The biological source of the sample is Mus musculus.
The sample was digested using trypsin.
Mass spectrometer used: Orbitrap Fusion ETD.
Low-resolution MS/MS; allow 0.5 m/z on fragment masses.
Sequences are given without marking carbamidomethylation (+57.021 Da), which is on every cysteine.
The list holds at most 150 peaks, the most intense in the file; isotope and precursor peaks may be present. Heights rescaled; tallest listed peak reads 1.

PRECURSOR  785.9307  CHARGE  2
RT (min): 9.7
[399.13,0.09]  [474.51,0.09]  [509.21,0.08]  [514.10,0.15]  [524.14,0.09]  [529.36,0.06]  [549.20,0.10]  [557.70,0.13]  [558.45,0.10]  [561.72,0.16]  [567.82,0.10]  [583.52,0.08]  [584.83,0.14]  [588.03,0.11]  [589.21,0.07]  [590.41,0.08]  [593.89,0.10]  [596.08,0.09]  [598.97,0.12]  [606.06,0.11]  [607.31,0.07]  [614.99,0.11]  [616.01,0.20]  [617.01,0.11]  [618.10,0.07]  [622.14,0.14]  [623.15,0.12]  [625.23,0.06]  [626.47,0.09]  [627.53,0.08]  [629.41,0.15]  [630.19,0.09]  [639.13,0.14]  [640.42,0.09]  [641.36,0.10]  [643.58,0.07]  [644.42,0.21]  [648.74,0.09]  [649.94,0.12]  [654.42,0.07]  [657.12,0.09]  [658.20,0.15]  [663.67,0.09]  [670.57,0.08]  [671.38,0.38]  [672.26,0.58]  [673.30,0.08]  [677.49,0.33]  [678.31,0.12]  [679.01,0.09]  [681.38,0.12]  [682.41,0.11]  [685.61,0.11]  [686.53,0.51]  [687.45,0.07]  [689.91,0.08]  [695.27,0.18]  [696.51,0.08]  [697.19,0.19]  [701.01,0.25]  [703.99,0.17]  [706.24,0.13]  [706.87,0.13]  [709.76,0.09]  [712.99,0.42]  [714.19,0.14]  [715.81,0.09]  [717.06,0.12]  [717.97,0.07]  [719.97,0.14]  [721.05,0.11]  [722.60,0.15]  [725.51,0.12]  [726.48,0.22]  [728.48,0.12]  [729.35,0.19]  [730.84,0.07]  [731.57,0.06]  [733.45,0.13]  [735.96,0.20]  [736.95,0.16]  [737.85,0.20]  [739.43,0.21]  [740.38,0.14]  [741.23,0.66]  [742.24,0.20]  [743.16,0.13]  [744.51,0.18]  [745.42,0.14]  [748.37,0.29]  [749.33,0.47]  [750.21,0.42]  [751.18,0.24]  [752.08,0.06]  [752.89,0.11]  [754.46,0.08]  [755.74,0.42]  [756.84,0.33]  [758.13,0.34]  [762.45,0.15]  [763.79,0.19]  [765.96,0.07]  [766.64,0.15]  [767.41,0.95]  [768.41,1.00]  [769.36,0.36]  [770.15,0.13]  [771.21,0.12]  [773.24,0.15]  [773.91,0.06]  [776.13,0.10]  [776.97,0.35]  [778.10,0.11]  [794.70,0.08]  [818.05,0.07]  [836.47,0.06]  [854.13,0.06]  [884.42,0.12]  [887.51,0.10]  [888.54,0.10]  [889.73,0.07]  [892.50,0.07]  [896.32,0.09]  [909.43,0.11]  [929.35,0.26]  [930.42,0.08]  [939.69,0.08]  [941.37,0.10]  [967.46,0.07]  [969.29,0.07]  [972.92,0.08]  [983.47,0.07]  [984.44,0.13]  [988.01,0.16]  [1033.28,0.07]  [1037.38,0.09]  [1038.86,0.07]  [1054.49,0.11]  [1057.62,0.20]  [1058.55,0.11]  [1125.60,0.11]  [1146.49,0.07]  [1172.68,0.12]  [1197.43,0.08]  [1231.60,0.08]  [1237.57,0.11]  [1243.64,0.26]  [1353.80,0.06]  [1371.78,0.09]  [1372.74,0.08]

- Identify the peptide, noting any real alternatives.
  AQKADKNQVAAEVAK
Confidence: very high

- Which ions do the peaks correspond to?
  399.13 → b4
514.10 → b5
529.36 → y10 2+
625.23 → b6-NH3
677.49 → b13 2+ or y13-H2O 2+
686.53 → y13 2+
712.99 → b14 2+
776.97 → parent-H2O 2+
884.42 → b8
929.35 → y9
930.42 → y9 13C
983.47 → b9
1054.49 → b10
1057.62 → y10
1058.55 → y10 13C
1125.60 → b11
1172.68 → y11
1237.57 → b12-NH3
1243.64 → y12
1371.78 → y13
1372.74 → y13 13C